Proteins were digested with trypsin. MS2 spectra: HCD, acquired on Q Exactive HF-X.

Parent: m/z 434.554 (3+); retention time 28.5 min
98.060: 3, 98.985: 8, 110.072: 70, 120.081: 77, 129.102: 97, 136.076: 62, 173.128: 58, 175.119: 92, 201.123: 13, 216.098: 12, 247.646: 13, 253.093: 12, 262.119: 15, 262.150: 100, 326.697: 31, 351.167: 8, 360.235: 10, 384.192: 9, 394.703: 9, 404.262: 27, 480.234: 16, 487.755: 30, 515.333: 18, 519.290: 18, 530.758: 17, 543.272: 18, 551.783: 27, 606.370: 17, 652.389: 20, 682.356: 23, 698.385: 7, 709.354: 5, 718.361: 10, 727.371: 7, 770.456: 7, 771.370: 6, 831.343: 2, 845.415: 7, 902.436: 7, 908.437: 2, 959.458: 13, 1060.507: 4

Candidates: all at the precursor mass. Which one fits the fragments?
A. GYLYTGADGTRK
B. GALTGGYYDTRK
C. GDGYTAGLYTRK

Answer: B
Matching b and y ions: 1 for A, 9 for B and 1 for C.

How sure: almost certain
Peak assignments:
* 129.102 = y1-H2O
* 136.076 = Y immonium
* 404.262 = y3
* 480.234 = y8++
* 519.290 = y4
* 530.758 = y9++
* 682.356 = y5
* 845.415 = y6
* 902.436 = y7
* 959.458 = y8
* 1060.507 = y9